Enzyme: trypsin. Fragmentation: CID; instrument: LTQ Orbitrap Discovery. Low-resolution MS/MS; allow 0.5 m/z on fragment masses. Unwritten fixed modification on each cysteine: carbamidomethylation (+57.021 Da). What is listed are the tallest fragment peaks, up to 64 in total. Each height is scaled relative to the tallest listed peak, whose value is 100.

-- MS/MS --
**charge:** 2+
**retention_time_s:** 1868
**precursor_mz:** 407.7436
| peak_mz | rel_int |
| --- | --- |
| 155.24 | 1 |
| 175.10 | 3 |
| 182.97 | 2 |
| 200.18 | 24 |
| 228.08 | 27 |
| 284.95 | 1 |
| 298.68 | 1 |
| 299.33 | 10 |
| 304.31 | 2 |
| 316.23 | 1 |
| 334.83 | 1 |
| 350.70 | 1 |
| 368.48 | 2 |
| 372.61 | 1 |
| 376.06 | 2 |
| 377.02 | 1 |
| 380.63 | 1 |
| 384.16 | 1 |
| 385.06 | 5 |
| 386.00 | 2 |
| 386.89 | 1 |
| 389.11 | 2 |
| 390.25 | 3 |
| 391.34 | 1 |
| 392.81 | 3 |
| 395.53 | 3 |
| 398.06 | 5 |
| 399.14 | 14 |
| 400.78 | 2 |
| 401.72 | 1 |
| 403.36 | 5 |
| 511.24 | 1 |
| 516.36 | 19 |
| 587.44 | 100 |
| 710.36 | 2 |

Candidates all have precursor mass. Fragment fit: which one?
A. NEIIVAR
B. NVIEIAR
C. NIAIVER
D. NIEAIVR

NIAIVER, option C.

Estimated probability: 99%
Fragment annotation:
m/z 175.10: y1
m/z 403.36: y3
m/z 516.36: y4
m/z 587.44: y5
m/z 228.08: b2
m/z 299.33: b3
m/z 200.18: a2
m/z 399.14: parent-H2O^2+